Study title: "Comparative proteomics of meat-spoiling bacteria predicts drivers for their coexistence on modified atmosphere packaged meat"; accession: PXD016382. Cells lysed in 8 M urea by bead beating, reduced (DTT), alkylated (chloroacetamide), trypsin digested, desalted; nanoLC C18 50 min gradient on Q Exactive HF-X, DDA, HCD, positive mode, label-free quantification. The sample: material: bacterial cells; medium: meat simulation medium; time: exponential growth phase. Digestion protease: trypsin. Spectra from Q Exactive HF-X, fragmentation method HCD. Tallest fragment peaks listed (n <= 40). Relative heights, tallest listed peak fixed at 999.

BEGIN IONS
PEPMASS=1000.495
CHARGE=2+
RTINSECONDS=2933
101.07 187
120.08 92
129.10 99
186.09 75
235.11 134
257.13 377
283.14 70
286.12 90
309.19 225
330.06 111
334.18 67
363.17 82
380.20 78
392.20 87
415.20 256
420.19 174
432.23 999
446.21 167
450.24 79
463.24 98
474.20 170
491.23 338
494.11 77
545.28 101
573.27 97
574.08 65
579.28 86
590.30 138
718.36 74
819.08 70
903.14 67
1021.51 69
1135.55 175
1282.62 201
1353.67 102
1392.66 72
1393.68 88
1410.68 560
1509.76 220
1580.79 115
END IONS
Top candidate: AGQYAVGAFNTNNLEW[+15.9949]TK
Confidence: fair, 75%
Could also be: something unlisted, speculative, 25%
Precursor neutral mass: 1998.975 Da
Marked peaks: y3 = 450.24 | y4 = 579.28 | y8 = 1021.51 | y9 = 1135.55 | y10 = 1282.62 | y11 = 1353.67 | y12 = 1410.68 | y13 = 1509.76 | y14 = 1580.79 | b3 = 257.13 | b4 = 420.19 | b5 = 491.23 | b6 = 590.30 | b8 = 718.36 | y1-H2O = 129.10 | y3-H2O = 432.23 | y12-H2O = 1392.66 | b5-NH3 = 474.20 | b6-NH3 = 573.27 | a2 = 101.07 | a4 = 392.20 | a5 = 463.24 | internal GQ = 186.09 | internal YA = 235.11 | internal YAV = 334.18 | internal QYA = 363.17 | Imm-F = 120.08